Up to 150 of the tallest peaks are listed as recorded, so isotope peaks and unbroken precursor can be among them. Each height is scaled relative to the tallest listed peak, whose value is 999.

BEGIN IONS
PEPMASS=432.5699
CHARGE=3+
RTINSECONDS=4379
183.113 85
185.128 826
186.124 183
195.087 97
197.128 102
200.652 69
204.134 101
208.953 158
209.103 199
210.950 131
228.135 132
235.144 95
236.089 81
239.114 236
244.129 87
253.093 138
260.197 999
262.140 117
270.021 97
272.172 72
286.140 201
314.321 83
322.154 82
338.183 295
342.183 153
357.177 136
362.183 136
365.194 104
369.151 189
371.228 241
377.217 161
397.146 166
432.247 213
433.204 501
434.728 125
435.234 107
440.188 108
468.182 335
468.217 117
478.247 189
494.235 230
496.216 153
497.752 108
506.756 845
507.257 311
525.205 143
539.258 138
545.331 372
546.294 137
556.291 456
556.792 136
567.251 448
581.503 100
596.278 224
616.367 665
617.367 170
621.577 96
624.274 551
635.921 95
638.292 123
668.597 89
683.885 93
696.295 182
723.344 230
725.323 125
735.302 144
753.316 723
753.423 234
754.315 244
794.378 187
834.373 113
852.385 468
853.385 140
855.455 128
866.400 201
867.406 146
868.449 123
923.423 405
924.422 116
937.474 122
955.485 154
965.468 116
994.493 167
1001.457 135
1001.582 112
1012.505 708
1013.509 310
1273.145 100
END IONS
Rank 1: IAVGSDHAGVELK
Chance of being right: 99%
Monoisotopic mass: 1294.6881 Da | Error: -0.2 ppm | Share of listed intensity explained: 44% | Bond coverage: 8 of 12 | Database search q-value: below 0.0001 | Organism: Chlorobaculum tepidum | Stretches of unproven order: I1-A2, G9-E11, L12-K13
Annotation:
185.128: b2
228.135: int AVG
244.129: int VGS
260.197: y2
286.140: int GVE
357.177: int AGVE
365.194: int HAGV
371.228: y3-H2O
377.217: y7²⁺
397.146: int GSDH
434.728: y8²⁺
435.234: y8²⁺ isotope
478.247: y9²⁺
497.752: y10-H2O²⁺
506.756: y10²⁺
507.257: y10²⁺ isotope
545.331: y5
556.291: y11²⁺
556.792: y11²⁺ isotope
616.367: y6
617.367: y6 isotope
753.423: y7
868.449: y8
937.474: y9-H2O
955.485: y9
994.493: y10-H2O
1012.505: y10
1013.509: y10 isotope

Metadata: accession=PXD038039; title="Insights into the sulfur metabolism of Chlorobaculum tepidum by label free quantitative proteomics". Sample from Chlorobaculum tepidum TLS. The sample: material: whole cell lysate; time: 20 hours post incubation. Digest: trypsin. Fragmentation type: HCD.